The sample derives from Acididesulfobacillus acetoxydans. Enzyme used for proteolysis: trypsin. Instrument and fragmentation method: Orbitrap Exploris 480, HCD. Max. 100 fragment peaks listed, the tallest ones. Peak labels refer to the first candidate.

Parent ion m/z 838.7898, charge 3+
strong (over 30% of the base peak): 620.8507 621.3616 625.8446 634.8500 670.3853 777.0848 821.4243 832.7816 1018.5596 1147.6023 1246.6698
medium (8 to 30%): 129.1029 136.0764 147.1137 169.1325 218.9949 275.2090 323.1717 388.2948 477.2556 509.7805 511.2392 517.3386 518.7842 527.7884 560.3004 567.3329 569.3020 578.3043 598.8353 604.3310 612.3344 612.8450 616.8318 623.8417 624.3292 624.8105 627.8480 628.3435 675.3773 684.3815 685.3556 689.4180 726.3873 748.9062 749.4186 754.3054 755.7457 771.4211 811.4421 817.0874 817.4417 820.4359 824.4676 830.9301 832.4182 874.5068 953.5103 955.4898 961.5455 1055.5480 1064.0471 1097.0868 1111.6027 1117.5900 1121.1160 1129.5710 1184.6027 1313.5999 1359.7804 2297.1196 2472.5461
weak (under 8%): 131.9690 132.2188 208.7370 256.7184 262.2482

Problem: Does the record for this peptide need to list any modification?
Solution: Yes, cyclisation to pyroglutamate on the N-terminus.

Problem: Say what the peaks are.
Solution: 147.1137 y1 +K, 275.2090 y2 +K, 388.2948 y3 +I, 517.3386 y4 +E, 689.4180 y6 +TA, 874.5068 y8 +GQ, 961.5455 y9 +S, 1018.5596 y10 +G, 509.7805 y10 2+, 1147.6023 y11 +E, 1246.6698 y12 +V, 623.8417 y12 2+, 567.3329 b5, 824.4676 b7 +KE, 953.5103 b8 +E, 477.2556 b8 2+, 527.7884 b9 2+ +T, 578.3043 b10 2+ +T, 634.8500 b11 2+ +I, 684.3815 b12 2+ +V, 748.9062 b13 2+ +E, 1064.0471 b20 2+, 129.1029 y1-H2O, 518.7842 b9-H2O 2+, 569.3020 b10-H2O 2+, 625.8446 b11-H2O 2+, 675.3773 b12-H2O 2+, 955.4898 b18-NH3 2+, 832.7816 precursor-H2O 3+

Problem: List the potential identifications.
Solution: (-17.03)-QVRVTKEETTIVEGSGQTAEIKK [0.99]